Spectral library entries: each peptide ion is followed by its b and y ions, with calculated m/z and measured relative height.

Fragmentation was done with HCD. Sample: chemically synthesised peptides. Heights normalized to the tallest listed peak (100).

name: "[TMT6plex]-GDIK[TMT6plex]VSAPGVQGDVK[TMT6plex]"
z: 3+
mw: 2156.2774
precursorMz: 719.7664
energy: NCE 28
mz: [376.276, 402.219, 475.344, 486.318, 514.801, 515.303, 529.834, 565.353, 642.390, 647.393, 691.924, 755.953, 775.451, 841.978, 878.540, 1028.594, 1129.698]
i: [18, 18, 45, 18, 55, 27, 36, 100, 18, 27, 45, 36, 27, 36, 18, 27, 9]
ion: ["y1", "b2", "y2", "b5++", "y8++", "b3", "b6++", "b7++", "b9++", "y4", "b10++", "b11++", "y5", "b13++", "y13++", "y8", "b7"]

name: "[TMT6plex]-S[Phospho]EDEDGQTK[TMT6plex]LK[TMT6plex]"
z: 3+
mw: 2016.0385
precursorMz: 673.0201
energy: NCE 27
mz: [376.276, 397.169, 423.812, 474.336, 489.360, 526.211, 566.876, 641.238, 688.911, 746.425, 764.850, 770.281, 810.946, 821.392, 885.308]
i: [9, 10, 3, 6, 4, 4, 100, 19, 41, 9, 3, 2, 13, 4, 18]
ion: ["y1", "b1", "y3++", "y4++", "y2", "b2", "y6++", "b3", "y8++", "y9++", "b9++", "b4", "y10++", "b10++", "b5"]

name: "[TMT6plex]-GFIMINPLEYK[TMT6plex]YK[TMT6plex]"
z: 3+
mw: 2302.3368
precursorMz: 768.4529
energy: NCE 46
mz: [287.192, 376.276, 434.260, 448.802, 530.334, 539.339, 547.344, 651.397, 678.385, 699.924, 791.469, 896.597, 905.512, 1002.564, 1059.660, 1115.648, 1188.703, 1244.691, 1301.787, 1398.840]
i: [39, 27, 90, 1, 4, 25, 100, 4, 90, 3, 23, 5, 27, 2, 5, 1, 3, 3, 1, 2]
ion: ["b1", "y1", "b2", "y3++", "y4++", "y2", "b3", "y6++", "b4", "y7++", "b5", "y3", "b6", "b7", "y4", "b8", "y5", "b9", "y6", "y7"]

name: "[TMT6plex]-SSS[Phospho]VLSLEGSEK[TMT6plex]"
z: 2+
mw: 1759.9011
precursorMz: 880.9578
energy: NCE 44
mz: [317.202, 376.276, 404.234, 505.318, 592.350, 649.372, 778.414, 891.498, 978.531]
i: [95, 100, 40, 22, 16, 49, 15, 8, 10]
ion: ["b1", "y1", "b2", "y2", "y3", "y4", "y5", "y6", "y7"]

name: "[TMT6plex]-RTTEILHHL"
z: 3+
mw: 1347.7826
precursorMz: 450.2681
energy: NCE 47
mz: [132.102, 193.639, 269.161, 294.687, 359.208, 386.271, 406.220, 415.750, 472.292, 487.319, 588.367, 717.409, 830.493, 943.577]
i: [2, 4, 30, 6, 100, 10, 2, 15, 4, 1, 5, 68, 21, 4]
ion: ["y1", "b1++", "y2", "b3++", "b4++", "b1", "y3", "b5++", "b6++", "b2", "b3", "b4", "b5", "b6"]

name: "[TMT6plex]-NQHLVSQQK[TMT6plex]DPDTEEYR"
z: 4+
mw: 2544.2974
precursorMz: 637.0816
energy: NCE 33
mz: [175.119, 305.169, 338.182, 344.213, 361.711, 411.245, 454.761, 467.225, 472.272, 518.790, 546.311, 582.820, 596.267, 609.331, 617.004, 691.344, 697.315, 722.415, 755.373, 812.342, 818.962, 821.483, 862.918, 909.395, 912.452, 968.994, 1024.422]
i: [23, 87, 29, 21, 34, 8, 2, 10, 100, 2, 3, 1, 3, 73, 2, 7, 35, 9, 7, 4, 1, 3, 27, 78, 22, 4, 5]
ion: ["y1", "b3++", "y2", "b1", "b4++", "b5++", "b6++", "y3", "b2", "b7++", "b10+++", "b8++", "y4", "b3", "b12+++", "y9++", "y5", "b4", "y10++", "y6", "b10++", "b5", "y12++", "y7", "y13++", "y14++", "y8"]

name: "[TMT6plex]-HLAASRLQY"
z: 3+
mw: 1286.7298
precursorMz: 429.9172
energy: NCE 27
mz: [182.081, 184.118, 240.660, 276.179, 311.697, 367.229, 433.264, 480.313, 489.806, 551.350, 553.835, 579.325, 622.387, 666.357, 737.394, 808.431, 921.515]
i: [9, 7, 24, 20, 3, 100, 7, 23, 5, 6, 27, 2, 1, 23, 68, 35, 2]
ion: ["y1", "b1++", "b2++", "b3++", "b4++", "b1", "b6++", "b2", "b7++", "b3", "b8++", "y4", "b4", "y5", "y6", "y7", "y8"]

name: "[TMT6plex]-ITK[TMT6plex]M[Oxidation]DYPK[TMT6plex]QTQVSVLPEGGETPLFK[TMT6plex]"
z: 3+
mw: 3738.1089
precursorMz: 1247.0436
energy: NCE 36
mz: [343.254, 376.276, 523.344, 532.315, 636.428, 652.358, 708.900, 733.481, 801.560, 834.529, 841.002, 905.031, 955.555, 963.571, 1019.584, 1020.593, 1063.622, 1069.118, 1077.614, 1112.634, 1162.169, 1218.711, 1226.686, 1257.223, 1303.710, 1338.754, 1416.794, 1602.894]
i: [17, 46, 35, 9, 5, 12, 6, 100, 13, 25, 6, 9, 4, 5, 19, 10, 18, 21, 23, 29, 16, 17, 16, 7, 81, 10, 14, 6]
ion: ["b1", "y1", "y2", "b5++", "y3", "y10++", "y11++", "y4", "b3", "y5", "b8++", "b9++", "b10++", "y6", "b11++", "y7", "b5", "b12++", "y8", "b13++", "b14++", "b15++", "b6", "y19++", "y10", "y20++", "y11", "y13"]

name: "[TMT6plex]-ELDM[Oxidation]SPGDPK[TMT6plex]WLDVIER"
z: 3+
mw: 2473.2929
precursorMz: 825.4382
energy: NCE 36
mz: [175.119, 359.213, 472.297, 516.314, 587.324, 631.341, 644.385, 692.911, 734.359, 744.425, 821.391, 827.462, 870.978, 930.504, 980.000, 1090.492, 1150.598, 1384.815]
i: [14, 8, 4, 18, 17, 2, 1, 100, 1, 2, 2, 7, 2, 4, 3, 12, 1, 3]
ion: ["y1", "b1", "b2", "y4", "b3", "y5", "y8++", "y9++", "b4", "y6", "b5", "y12++", "y13++", "y7", "b13++", "b8", "b16++", "y9"]

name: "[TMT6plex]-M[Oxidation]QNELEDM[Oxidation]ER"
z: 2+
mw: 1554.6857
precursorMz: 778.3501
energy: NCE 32
mz: [175.119, 451.197, 566.224, 1105.503]
i: [100, 100, 33, 67]
ion: ["y1", "y3", "y4", "b7"]

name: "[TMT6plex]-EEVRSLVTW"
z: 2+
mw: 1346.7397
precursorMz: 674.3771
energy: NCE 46
mz: [205.097, 306.145, 359.213, 372.216, 381.219, 405.213, 415.732, 472.274, 488.255, 521.808, 572.332, 587.324, 743.425, 761.430, 830.457, 860.499, 943.541, 989.541]
i: [41, 25, 41, 40, 2, 1, 18, 10, 100, 5, 2, 44, 6, 6, 3, 16, 7, 8]
ion: ["y1", "y2", "b1", "b4++", "y6++", "y3", "b5++", "b6++", "b2", "b7++", "b8++", "b3", "b4", "y6", "b5", "y7", "b6", "y8"]